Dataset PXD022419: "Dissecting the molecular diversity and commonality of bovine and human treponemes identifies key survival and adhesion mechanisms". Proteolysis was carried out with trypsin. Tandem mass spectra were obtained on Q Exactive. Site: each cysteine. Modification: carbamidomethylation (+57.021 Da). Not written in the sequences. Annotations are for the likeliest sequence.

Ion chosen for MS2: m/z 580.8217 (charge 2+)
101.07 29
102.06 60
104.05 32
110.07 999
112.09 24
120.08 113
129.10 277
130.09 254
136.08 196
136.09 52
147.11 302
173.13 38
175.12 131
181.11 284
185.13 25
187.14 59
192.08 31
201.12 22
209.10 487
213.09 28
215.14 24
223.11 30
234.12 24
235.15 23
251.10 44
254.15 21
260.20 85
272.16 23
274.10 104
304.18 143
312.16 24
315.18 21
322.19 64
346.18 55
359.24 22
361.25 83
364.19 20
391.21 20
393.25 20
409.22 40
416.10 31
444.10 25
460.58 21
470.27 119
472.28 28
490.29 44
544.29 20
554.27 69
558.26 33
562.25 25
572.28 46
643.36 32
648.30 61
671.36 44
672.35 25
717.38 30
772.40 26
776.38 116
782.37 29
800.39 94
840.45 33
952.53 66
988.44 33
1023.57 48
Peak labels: 102.06: imm. E, 110.07: imm. H, 129.10: y1-H2O, 130.09: y1-NH3, 136.08: imm. Y, 147.11: y1, 173.13: LS-CO internal, 181.11: a2, 185.13: AL internal, 187.14: TL-CO internal, 201.12: LS internal, 209.10: b2, 215.14: TL internal, 223.11: SY-CO internal, 251.10: SY internal, 254.15: ALS-H2O internal, 260.20: y2, 272.16: ALS internal, 304.18: b3-H2O, 322.19: b3, 346.18: LSY-H2O internal, 361.25: y3, 364.19: LSY internal, 391.21: b4-H2O, 409.22: b4, 472.28: y4-H2O, 490.29: y4, 554.27: b5-H2O, 572.28: b5, 643.36: a6, 671.36: b6, 772.40: a7, 782.37: b7-H2O, 800.39: b7, 952.53: y8, 1023.57: y9
Peptide: HALSYVETLK (0.99)
Formula: C53H85N13O16
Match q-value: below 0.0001
Source protein: Isochorismatase family protein (FUT82_14095, A0AAE6IW25)
Precursor neutral mass: 1159.629 Da